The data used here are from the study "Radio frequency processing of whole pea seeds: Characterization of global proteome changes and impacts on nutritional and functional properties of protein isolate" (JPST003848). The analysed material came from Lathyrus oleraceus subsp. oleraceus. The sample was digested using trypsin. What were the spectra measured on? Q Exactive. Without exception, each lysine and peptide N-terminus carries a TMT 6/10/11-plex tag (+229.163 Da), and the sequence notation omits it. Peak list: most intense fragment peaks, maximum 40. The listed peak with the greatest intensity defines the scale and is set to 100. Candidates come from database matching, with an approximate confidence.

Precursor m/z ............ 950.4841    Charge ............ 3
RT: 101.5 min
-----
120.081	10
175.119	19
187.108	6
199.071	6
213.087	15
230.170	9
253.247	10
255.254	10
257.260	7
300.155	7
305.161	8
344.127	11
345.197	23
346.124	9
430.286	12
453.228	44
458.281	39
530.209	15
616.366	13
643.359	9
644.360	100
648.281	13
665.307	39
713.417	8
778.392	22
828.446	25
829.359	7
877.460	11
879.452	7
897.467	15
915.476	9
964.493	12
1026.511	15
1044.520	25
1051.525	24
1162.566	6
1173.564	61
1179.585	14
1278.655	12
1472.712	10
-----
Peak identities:
F immonium: 120.081
y1: 175.119
int SV: 187.108
int PD: 213.087
intact tag: 230.170
int IAD: 300.155
y2-17: 305.161
int PDM: 344.127
b1: 345.197
int SEE: 346.124
a2: 430.286
y3: 453.228
b2: 458.281
int PSSEE: 530.209
a3: 616.366
b3: 644.360
y5-17: 648.281
y5: 665.307
y6: 778.392
b5: 828.446
y7: 877.460
b6-18: 897.467
b6: 915.476
y8: 964.493
b7-18: 1026.511
b7: 1044.520
y9: 1051.525
y10-17: 1162.566
b8: 1173.564
y10: 1179.585
y11: 1278.655
b11: 1472.712
Candidate: DIWPSSEEIADVVQSSVLPDMFR
Match confidence: 0.99
Modified residues: only the fixed ones
Chemical formula: C124[13C]4H198N29[15N]O41S
Precursor mass error: +5.2 ppm
Cleavages seen: 17 of 22
Protein match: Aconitate hydratase (KIW84_024425, A0A9D4YK54)
Species: Pisum sativum